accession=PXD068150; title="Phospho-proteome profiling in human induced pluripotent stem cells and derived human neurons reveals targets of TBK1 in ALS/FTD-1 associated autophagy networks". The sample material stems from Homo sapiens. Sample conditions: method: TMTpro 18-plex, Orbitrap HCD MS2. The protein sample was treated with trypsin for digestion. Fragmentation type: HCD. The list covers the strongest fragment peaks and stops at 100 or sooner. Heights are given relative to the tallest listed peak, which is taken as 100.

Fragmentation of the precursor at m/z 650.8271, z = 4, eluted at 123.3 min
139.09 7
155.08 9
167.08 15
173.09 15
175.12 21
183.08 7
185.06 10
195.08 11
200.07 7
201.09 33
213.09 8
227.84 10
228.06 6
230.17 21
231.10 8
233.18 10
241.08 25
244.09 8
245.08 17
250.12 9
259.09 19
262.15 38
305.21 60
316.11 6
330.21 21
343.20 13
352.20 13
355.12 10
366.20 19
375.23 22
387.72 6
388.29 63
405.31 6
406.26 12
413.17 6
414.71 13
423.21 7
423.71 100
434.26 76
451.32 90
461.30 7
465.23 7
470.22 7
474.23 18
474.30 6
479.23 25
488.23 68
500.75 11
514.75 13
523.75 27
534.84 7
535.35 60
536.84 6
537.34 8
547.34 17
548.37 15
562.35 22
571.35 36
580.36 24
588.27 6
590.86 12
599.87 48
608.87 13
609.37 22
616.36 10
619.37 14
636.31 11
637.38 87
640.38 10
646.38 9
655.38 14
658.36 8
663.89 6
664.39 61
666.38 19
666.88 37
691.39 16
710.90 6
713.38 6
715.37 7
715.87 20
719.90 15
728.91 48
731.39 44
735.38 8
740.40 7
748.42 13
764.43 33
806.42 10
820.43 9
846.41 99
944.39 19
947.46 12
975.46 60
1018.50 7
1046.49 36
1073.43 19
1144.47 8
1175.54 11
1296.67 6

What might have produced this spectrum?
(tmtpro)-EIS(ph)DDEAEEEK(tmtpro)GEK(tmtpro)
Estimated confidence: 99%

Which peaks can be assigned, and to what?
int. EA-CO 173.09 | int. EA-H2O 183.08 | int. EA 201.09 | int. EE-CO 231.10 | int. EE-H2O 241.08 | int. DE 245.08 | int. EE 259.09 | cleaved tag 305.21 | int. DEA 316.11 | a1 406.26 | b1 434.26 | y1 451.32 | y4 2+ 535.35 | b2 547.34 | y2-H2O 562.35 | y2 580.36 | y5-H2O 2+ 590.86 | y5 2+ 599.87 | b3-H3PO4 616.36 | y3-H2O 619.37 | y3 637.38 | y6-H2O 2+ 655.38 | y6 2+ 664.39 | int. EEK(tmtpro) 691.39 | y7-H2O 2+ 719.90 | y7 2+ 728.91 | b4-H3PO4 731.39 | int. EEK(tmtpro)G 748.42 | y8 2+ 764.43 | y9-NH3 2+ 820.43 | b5-H3PO4 846.41 | b5 944.39 | b6-H3PO4 975.46 | b7-H3PO4 1046.49 | b6 1073.43 | b7 1144.47 | b8-H3PO4 1175.54